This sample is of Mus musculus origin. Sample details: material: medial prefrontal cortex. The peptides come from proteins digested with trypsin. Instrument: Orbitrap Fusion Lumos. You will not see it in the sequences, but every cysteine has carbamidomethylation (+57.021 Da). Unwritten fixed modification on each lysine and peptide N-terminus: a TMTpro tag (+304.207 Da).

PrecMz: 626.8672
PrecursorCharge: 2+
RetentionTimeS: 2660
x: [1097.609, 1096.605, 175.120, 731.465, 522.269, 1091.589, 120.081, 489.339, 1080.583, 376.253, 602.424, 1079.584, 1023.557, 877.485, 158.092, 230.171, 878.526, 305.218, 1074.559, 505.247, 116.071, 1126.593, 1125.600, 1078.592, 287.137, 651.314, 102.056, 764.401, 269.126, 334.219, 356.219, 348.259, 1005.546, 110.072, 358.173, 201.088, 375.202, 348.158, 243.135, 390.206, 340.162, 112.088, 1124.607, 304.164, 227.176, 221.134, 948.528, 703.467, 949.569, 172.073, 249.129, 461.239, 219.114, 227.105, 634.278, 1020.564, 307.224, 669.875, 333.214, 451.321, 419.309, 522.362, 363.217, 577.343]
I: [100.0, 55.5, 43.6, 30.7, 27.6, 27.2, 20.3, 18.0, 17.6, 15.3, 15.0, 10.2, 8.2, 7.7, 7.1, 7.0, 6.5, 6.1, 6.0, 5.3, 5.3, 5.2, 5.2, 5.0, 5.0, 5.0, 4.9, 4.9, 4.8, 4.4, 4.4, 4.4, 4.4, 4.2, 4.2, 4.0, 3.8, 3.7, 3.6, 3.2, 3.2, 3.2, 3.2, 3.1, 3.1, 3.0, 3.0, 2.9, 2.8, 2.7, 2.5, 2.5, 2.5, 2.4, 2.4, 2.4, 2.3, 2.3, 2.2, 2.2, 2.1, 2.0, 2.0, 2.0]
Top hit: AILEFAER [99%]
Elemental formula: C51[13C]7H94N12[15N]2O16 | Mass error: +4.0 ppm | Share of listed intensity explained: 47% | Cleavages seen: 7 of 7 | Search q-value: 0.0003 | Protein match: Tyrosine-protein phosphatase non-receptor type 9 (Ptpn9, O35239) | Organism: Mus musculus | Observed mass: 1251.720 Da | Order not shown by the fragments: none
Ion assignments: 102.06 (imm. E) | 112.09 (imm. R-NH3) | 120.08 (imm. F) | 158.09 (y_1-NH3) | 175.12 (y_1) | 201.09 (int AE) | 219.11 (int FA) | 227.18 (int IL) | 243.14 (int LE) | 287.14 (y_2-NH3) | 304.16 (y_2) | 305.22 (tag ion) | 348.16 (int EFA) | 348.26 (a_1) | 356.22 (int ILE) | 358.17 (y_3-NH3) | 375.20 (y_3) | 376.25 (b_1) | 390.21 (int LEF) | 461.24 (int LEFA) | 489.34 (b_2) | 505.25 (y_4-NH3) | 522.27 (y_4) | 602.42 (b_3) | 634.28 (y_5-NH3) | 651.31 (y_5) | 703.47 (a_4) | 731.47 (b_4) | 764.40 (y_6) | 877.49 (y_7) | 878.53 (b_5) | 949.57 (b_6)